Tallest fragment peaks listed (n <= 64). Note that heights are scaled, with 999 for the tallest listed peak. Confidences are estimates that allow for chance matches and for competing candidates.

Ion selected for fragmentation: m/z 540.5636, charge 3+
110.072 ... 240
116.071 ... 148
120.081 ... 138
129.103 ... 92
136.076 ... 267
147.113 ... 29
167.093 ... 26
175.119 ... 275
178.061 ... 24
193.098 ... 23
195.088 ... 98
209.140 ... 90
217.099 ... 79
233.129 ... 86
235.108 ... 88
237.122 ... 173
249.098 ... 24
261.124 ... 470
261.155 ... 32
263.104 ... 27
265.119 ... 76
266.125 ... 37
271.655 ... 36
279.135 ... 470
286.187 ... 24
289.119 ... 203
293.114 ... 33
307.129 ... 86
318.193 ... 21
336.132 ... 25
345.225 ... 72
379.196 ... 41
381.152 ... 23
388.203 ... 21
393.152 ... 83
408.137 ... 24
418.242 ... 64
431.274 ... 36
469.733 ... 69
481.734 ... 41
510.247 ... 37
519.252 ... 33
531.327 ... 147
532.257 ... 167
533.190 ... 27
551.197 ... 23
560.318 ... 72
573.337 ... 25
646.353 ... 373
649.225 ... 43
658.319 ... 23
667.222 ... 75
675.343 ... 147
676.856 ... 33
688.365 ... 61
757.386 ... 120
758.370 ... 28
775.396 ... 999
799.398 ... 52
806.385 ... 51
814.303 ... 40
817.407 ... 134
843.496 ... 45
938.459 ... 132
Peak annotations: 175.119 is y1 +R, 431.274 is y3 +QK, 560.318 is y4 +E, 675.343 is y5 +D, 806.385 is y6 +M, 814.303 is b6, 286.187 is y2-17, 271.655 is y4-18(2+), 658.319 is y5-17, 649.225 is b5-18, 110.072 is H immonium, 120.081 is F immonium
Proposed peptide: [+42.0106]-DEHQDFMDEQKR 55%
Neutral mass: 1618.669 Da

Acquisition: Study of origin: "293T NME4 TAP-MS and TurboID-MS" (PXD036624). The sample under study is from Homo sapiens. Sample details: strain: HEK293T; material: cells; treatment: bait: NME4. The enzyme used for digestion was trypsin. Instrument = Q Exactive HF; fragmentation = HCD.